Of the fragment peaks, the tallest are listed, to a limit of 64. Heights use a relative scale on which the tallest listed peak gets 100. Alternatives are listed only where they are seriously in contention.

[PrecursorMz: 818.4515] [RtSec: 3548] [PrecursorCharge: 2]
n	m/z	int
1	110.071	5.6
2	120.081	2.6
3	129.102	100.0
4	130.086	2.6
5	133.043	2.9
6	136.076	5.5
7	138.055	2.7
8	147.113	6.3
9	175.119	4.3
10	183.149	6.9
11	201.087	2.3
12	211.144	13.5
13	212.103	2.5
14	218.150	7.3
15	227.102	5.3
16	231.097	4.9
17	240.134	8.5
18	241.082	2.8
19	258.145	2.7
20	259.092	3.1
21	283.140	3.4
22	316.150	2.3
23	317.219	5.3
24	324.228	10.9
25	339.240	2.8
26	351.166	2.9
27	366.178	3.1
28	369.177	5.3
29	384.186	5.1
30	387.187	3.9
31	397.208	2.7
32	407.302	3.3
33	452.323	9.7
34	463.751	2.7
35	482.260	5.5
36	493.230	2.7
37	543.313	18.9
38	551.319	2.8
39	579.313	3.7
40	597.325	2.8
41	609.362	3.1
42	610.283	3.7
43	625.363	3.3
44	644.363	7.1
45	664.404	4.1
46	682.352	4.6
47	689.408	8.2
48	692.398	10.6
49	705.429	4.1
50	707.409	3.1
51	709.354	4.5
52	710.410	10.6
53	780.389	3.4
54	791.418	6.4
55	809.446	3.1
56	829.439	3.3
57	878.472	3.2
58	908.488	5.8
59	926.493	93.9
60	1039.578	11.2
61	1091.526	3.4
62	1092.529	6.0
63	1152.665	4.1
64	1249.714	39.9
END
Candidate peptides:
1. EEKPLLPGQTPEVAK, very high
Error: +0.3 ppm; Bonds covered: 11 of 14; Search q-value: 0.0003; Species: Bos taurus; Residues the ladder does not order: G8-Q9, P11-E12
Interpreted peaks: 129.102 [y1-H2O], 130.086 [y1-NH3], 147.113 [y1], 183.149 [int PL-CO], 211.144 [int PL], 218.150 [y2], 227.102 [int PE], 231.097 [a2], 240.134 [int EK-H2O], 241.082 [b2-H2O], 258.145 [int EK], 259.092 [b2], 283.140 [int PGQ], 317.219 [y3], 324.228 [int PLL], 339.240 [int KPL], 369.177 [b3-H2O], 384.186 [int PGQT], 387.187 [b3], 397.208 [int PEVA], 452.323 [int KPLL], 463.751 [y9++], 543.313 [y5], 579.313 [b5-H2O], 597.325 [b5], 610.283 [int PGQTPE], 625.363 [y12++], 644.363 [y6], 689.408 [y13++], 692.398 [b6-H2O], 710.410 [b6], 809.446 [p-H2O++], 829.439 [y8], 908.488 [y9-H2O], 926.493 [y9], 1039.578 [y10], 1152.665 [y11], 1249.714 [y12]

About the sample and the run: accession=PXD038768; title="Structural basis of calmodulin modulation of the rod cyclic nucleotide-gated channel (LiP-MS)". The sample was prepared from Bos taurus. Conditions of this sample: material: rod outer segment membranes. The protease here was trypsin. Instrument: Orbitrap Exploris 480, HCD.